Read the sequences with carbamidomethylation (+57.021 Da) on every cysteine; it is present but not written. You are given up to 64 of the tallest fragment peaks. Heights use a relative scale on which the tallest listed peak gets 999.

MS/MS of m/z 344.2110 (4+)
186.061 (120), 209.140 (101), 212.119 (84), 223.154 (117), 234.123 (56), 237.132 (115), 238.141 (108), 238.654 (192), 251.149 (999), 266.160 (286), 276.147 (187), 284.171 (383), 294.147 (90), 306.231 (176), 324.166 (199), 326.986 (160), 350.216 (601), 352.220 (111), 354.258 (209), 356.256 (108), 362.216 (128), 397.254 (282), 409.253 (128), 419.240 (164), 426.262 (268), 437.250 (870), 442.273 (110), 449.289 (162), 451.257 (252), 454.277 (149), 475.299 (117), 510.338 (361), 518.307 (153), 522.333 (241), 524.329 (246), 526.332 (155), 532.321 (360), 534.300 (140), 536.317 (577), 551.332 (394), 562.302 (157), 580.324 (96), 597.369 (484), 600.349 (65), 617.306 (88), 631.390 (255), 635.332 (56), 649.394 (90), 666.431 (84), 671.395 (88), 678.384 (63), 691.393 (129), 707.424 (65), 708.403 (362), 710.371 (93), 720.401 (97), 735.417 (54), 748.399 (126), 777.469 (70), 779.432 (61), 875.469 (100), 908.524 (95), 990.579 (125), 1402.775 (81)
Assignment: VLHVSLQSLLHK
Assignment confidence: near certain, 99%
Next best: none in contention
Formula: C63H108N18O16
Calculated mass: 1372.8191 Da
Mass error: -3.0 ppm
Matched intensity: 41%
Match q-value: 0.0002
Protein: Exosome complex exonuclease RRP42 (Exosc7, Q9D0M0)
Precursor neutral mass: 1372.815 Da
Matched peaks:
437.25,int LHVS
350.22,b3
536.32,b5
597.37,y5
284.17,y2
708.40,y6-NH3
510.34,y4
266.16,y2-H2O
397.25,y3
631.39,b6-H2O
324.17,int HVS
449.29,b4
518.31,b5-H2O
908.52,y8-NH3
707.42,y6-H2O

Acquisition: Material from Mus musculus was analysed. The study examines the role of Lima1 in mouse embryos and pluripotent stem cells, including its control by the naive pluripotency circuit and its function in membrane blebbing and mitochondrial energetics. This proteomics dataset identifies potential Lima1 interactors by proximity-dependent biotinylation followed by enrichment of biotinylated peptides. Sample conditions: treatment: proximity-dependent biotinylation of Lima1 interactors; extract: anti-biotin antibody enrichment of biotinylated peptides. The protein sample was treated with trypsin for digestion. Instrument for these spectra: timsTOF Pro. Note that fragments of known charge are reported as if singly charged.